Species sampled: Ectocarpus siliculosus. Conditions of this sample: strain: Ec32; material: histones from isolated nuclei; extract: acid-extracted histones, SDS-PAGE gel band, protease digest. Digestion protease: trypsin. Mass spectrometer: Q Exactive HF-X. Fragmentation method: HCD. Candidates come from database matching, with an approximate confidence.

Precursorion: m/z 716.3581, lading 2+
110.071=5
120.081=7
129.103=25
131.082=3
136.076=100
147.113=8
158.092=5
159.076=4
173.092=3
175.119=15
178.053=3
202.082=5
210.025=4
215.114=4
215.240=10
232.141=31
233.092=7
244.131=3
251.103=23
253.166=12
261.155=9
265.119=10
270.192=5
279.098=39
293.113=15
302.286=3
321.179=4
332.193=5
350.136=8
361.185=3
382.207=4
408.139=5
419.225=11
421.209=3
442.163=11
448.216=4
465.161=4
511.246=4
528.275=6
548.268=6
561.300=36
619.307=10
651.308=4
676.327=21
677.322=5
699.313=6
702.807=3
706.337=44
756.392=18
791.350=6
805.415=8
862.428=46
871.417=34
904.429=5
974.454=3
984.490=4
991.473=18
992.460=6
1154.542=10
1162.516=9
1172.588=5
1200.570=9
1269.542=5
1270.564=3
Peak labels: y1 = 175.12; y2 = 232.14; y3 = 361.19; y4 = 448.22; y5 = 561.30; y6 = 676.33; y7 = 791.35; y8 = 904.43; y10 = 1162.52; b2 = 270.19; b4 = 528.28; b6 = 756.39; b7 = 871.42; b8 = 984.49; b10 = 1200.57; y1-NH3 = 158.09; y2-NH3 = 215.11; y11-NH3^2 = 651.31; b2-NH3 = 253.17; b3-NH3 = 382.21; b4-NH3 = 511.25; a10 = 1172.59
Assignment: IREEIDDISEGR
How sure: very strong, 99%
Alternative assignments: none close
Modified residues: none | Formula: C58H98N18O24 | Precursor error: +1.1 ppm | Backbone bonds with an ion: 9 of 11 | Organism: Ectocarpus siliculosus | Precursor neutral mass: 1430.702 Da | Order not shown by the fragments: I1-R2
Probable second peptide in the scan: YDYEGVSAESANK, charge 2, m/z 716.81; its peaks: y1 = 147.11; y2 = 261.16; b2 = 279.10; y3 = 332.19; y4 = 419.23; b3 = 442.16; y5 = 548.27; y6 = 619.31; y7 = 706.34; y9 = 862.43; y10 = 991.47